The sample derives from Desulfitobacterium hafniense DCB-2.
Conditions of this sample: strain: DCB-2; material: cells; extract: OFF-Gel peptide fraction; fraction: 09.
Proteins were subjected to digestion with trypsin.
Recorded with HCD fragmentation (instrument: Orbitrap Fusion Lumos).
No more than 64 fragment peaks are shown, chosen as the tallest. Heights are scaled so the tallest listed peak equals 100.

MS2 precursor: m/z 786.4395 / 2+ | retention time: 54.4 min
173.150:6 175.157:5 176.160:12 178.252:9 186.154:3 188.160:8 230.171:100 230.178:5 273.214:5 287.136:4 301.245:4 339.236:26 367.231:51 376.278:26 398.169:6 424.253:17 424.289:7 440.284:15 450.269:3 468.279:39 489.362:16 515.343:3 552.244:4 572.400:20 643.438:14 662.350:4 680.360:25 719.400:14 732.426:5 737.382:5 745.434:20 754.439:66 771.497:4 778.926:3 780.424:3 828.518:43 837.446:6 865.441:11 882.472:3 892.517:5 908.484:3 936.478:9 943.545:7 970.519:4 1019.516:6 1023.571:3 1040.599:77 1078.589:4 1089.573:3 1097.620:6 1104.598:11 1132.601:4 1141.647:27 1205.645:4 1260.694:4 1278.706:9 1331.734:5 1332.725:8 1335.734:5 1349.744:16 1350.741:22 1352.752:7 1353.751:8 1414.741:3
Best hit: (tmt)-HTPDGQAM(ox)LK(tmt) - very strong
Modified residues: a TMT 6/10/11-plex tag on the N-terminus, oxidation on M8 and a TMT 6/10/11-plex tag on K10
Chemical formula: C62[13C]8H116N16[15N]2O20S
Monoisotopic mass: 1570.8543 Da
Precursor error: +6.4 ppm
Cleavages seen: 8 of 9
Source protein: GMP synthase [glutamine-hydrolyzing] (guaA, B8FNW7)
Protein positions: 174-183
Precursor neutral mass: 1570.864 Da
What each peak is:
173.150 6 n/a
175.157 5 n/a
176.160 12 n/a
178.252 9 n/a
186.154 3 n/a
188.160 8 n/a
230.171 100 tag ion
230.178 5 n/a
273.214 5 n/a
287.136 4 n/a
301.245 4 n/a
339.236 26 a1
367.231 51 b1
376.278 26 y1
398.169 6 internal PDGQ
424.253 17 n/a
424.289 7 n/a
440.284 15 a2
450.269 3 b2-H2O
468.279 39 b2
489.362 16 y2
515.343 3 n/a
552.244 4 n/a
572.400 20 y3-CH4SO
643.438 14 y4-CH4SO
662.350 4 b4-H2O
680.360 25 b4
719.400 14 n/a
732.426 5 n/a
737.382 5 b5
745.434 20 n/a
754.439 66 precursor-CH4SO^2
771.497 4 y5-CH4SO
778.926 3 n/a
780.424 3 n/a
828.518 43 y6-CH4SO
837.446 6 a6
865.441 11 b6
882.472 3 n/a
892.517 5 y6
908.484 3 a7
936.478 9 b7
943.545 7 y7-CH4SO
970.519 4 n/a
1019.516 6 b8-CH4SO
1023.571 3 n/a
1040.599 77 y8-CH4SO
1078.589 4 n/a
1089.573 3 n/a
1097.620 6 n/a
1104.598 11 y8
1132.601 4 b9-CH4SO
1141.647 27 y9-CH4SO
1205.645 4 y9
1260.694 4 n/a
1278.706 9 n/a
1331.734 5 n/a
1332.725 8 n/a
1335.734 5 n/a
1349.744 16 n/a
1350.741 22 n/a
1352.752 7 n/a
1353.751 8 n/a
1414.741 3 n/a